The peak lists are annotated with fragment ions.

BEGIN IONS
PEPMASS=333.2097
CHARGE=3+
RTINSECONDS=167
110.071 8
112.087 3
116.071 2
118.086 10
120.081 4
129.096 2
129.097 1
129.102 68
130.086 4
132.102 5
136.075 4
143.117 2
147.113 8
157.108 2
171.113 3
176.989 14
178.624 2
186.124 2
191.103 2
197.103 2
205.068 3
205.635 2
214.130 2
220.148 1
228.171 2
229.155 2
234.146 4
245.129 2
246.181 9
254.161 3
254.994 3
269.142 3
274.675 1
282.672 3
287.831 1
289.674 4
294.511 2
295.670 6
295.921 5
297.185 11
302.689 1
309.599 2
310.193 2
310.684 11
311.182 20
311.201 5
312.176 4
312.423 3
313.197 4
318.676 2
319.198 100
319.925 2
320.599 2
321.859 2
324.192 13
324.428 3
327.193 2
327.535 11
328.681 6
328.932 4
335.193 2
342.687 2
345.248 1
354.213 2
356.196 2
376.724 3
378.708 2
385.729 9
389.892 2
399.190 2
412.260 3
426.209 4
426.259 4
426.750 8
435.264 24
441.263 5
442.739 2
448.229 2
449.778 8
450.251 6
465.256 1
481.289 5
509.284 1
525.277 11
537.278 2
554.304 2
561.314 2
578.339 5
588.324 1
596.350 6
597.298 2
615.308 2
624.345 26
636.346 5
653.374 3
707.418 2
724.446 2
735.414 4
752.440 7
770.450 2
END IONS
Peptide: not identified
Measured neutral mass: 996.607 Da

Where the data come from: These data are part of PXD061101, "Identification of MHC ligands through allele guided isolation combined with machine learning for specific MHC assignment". The sample derives from Homo sapiens. Conditions of this sample: strain: LP-1; material: cell line MHC class I immunopeptides; extract: 35% acetonitrile C18 elution. Peptides analyzed as is, no protease digest. Precursors were fragmented using HCD; instrument: Q Exactive.